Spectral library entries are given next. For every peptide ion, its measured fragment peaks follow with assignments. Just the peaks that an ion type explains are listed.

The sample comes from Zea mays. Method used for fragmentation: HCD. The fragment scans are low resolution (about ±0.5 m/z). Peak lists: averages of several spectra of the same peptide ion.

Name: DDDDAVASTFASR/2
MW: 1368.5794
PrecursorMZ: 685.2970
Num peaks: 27
175.3 8 y1
203.1 9 a2
231.1 20 b2
245.2 4 y2-NH3
262.2 6 y2
328.1 7 b3-H2O
333.2 4 y3
346.1 17 b3
443.2 7 b4-H2O
461.2 15 b4
462.2 4 b4 iso1
480.2 8 y4
504.2 5 a5
514.2 8 b5-H2O
532.2 18 b5
581.4 12 y5
631.4 4 b6
668.4 35 y6
669.4 7 y6 iso1
721.5 6 y7-H2O
739.5 100 y7
740.5 24 y7 iso1
838.5 49 y8
839.6 14 y8 iso1
909.6 17 y9
910.6 5 y9 iso1
1024.6 6 y10
Chance of being right: 0.99